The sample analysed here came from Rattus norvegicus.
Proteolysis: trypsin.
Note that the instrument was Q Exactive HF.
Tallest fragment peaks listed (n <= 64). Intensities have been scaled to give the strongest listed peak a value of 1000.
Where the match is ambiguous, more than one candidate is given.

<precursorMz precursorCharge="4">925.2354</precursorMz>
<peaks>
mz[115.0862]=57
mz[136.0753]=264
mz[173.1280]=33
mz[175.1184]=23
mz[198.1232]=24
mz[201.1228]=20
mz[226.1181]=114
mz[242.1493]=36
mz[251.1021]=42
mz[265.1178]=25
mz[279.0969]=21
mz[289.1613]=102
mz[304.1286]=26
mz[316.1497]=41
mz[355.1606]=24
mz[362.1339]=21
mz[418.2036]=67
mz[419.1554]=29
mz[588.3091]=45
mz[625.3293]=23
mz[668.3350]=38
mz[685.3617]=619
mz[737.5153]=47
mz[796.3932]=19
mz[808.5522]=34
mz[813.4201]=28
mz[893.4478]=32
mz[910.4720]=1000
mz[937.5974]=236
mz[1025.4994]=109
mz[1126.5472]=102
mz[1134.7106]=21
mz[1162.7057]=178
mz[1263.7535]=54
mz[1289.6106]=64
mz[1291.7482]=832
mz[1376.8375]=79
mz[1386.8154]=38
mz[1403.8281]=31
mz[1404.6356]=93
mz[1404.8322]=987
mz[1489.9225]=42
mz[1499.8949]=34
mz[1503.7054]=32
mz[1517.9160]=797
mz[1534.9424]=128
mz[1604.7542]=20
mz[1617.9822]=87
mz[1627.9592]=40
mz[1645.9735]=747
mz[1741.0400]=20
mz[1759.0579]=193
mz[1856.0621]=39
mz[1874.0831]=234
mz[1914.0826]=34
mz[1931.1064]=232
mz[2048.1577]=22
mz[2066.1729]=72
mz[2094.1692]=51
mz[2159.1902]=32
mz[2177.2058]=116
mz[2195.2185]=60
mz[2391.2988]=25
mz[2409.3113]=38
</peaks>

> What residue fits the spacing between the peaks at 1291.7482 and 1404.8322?
The observed gap, 113.0840, agrees with the residue mass of leucine or isoleucine (L/I), 113.0841.

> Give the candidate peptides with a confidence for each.
- [+304.2071]-K[+304.2071]AEPQELLQLDGYTVDYTDPQPGLEGGR (confidence 0.99)

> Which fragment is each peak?
910.4720 (y9); 1404.8322 (b7); 1291.7482 (b6); 1517.9160 (b8); 1645.9735 (b9); 685.3617 (y7); 136.0753 (imm Y); 937.5974 (b3); 1874.0831 (b11); 1931.1064 (b12); 1759.0579 (b10); 1162.7057 (b5); 2177.2058 (b14-H2O); 226.1181 (int. PQ); 1025.4994 (y10); 289.1613 (y3); 1126.5472 (y11); 1404.6356 (y13); 1617.9822 (a9); 1376.8375 (a7); 2066.1729 (a13); 418.2036 (y4); 1289.6106 (y12); 2195.2185 (b14); 1263.7535 (a6); 2094.1692 (b13); 737.5153 (b1); 588.3091 (y6); 251.1021 (int. DY-CO); 1489.9225 (a8); 316.1497 (int. TVD); 1627.9592 (b9-H2O); 1856.0621 (b11-H2O); 2409.3113 (b16); 1386.8154 (b7-H2O); 668.3350 (y7-NH3); 242.1493 (int. LQ); 808.5522 (b2); 1499.8949 (b8-H2O); 1914.0826 (b12-NH3); 173.1280 (int. TV-CO); 893.4478 (y9-NH3); 1503.7054 (y14); 813.4201 (y8); 2391.2988 (b16-H2O); 265.1178 (int. YT); 355.1606 (int. EPQ); 198.1232 (int. PQ-CO); 175.1184 (y1); 279.0969 (int. DY); 1134.7106 (a5); 1604.7542 (y15); 201.1228 (int. TV); 1741.0400 (b10-H2O); 796.3932 (y8-NH3)

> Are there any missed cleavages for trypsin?
Yes, 1: after K1.